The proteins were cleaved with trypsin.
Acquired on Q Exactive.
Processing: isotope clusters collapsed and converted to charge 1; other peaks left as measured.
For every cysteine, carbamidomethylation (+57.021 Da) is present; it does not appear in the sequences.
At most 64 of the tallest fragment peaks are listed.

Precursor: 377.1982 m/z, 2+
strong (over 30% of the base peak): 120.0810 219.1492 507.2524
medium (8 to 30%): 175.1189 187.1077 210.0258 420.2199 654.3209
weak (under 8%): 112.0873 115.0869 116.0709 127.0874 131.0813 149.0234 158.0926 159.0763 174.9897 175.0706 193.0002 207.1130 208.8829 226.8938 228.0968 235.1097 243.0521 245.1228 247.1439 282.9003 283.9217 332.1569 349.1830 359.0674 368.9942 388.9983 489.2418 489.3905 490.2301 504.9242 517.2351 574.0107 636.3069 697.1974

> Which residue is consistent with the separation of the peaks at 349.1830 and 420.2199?
The spacing of 71.0369 matches alanine (A), whose residue mass is 71.0371.

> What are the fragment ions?
imm F = 120.0810; y5 = 507.2524; a2 = 219.1492; y6 = 654.3209; y1 = 175.1189; y4 = 420.2199; b2 = 247.1439; y1-NH3 = 158.0926; y3 = 349.1830; y5-H2O = 489.2418; y6-H2O = 636.3069; internal-SA = 159.0763; imm R-NH3 = 112.0873; y3-NH3 = 332.1569; internal-FS-CO = 207.1130; y5-NH3 = 490.2301; y2-NH3 = 245.1228; internal-FS = 235.1097; internal-SA-CO = 131.0813; internal-SS = 175.0706

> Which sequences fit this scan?
VFSASSR
Posterior probability: 99%
Alternatives: none in contention

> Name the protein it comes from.
Cell shape-determining protein MreB (mreB, Q31RI7), residues 338 to 344.

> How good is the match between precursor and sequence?
The calculated m/z comes out at 377.1981, for an error of +0.2 ppm.

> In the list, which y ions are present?
y1, y3, y4, y5 and y6.

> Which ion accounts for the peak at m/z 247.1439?
Ion b2 is the peak at m/z 247.1439: the first 2 residues (VF), charge 1+.